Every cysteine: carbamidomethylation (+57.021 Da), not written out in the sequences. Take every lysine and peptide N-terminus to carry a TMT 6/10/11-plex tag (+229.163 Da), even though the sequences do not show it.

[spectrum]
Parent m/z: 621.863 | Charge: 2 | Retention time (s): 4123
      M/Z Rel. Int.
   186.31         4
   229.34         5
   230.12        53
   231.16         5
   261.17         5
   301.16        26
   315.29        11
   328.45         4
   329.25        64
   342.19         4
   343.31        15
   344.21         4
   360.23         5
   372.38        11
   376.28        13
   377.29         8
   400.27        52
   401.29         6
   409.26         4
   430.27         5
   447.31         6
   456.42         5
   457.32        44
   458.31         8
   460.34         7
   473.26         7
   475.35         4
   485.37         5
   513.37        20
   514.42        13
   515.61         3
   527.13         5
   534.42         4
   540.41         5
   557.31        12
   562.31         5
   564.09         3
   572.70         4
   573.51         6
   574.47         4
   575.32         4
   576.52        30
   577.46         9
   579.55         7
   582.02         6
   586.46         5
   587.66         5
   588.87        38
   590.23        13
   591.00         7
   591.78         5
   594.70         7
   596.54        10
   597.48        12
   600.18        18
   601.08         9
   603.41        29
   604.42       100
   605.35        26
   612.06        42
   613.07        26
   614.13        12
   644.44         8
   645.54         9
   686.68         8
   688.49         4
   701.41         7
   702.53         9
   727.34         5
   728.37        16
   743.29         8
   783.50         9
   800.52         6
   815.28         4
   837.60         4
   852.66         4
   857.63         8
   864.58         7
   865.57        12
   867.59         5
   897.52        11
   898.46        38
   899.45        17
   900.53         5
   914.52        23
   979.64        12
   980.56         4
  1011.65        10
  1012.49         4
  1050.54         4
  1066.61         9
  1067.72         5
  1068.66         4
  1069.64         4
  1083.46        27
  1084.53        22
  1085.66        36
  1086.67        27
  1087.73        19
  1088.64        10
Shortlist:
1. VMILGGGPNR (98%)
Monoisotopic mass: 1241.7117 Da
Explained intensity: 13%
Bond coverage: 6 of 9
Species: Synechococcus elongatus
Precursor neutral mass: 1241.711 Da
Residues the ladder does not order: P8-R10
Marked peaks:
  301.16 a1
  329.25 b1
  460.34 b2
  557.31 y6
  573.51 b3
  783.50 y8
  800.52 b6
  857.63 b7
  897.52 y9-NH3
  914.52 y9
  1050.54 b9-H2O

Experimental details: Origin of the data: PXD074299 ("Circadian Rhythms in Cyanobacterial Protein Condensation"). Biological source: Synechococcus elongatus PCC 7942 = FACHB-805. Recorded for this sample: strain: PCC 7942; time: dusk; extract: insoluble pellet fraction. Proteins were subjected to digestion with trypsin. Spectra were recorded on Orbitrap Fusion Lumos using CID fragmentation. Fragment tolerance: 0.5 m/z.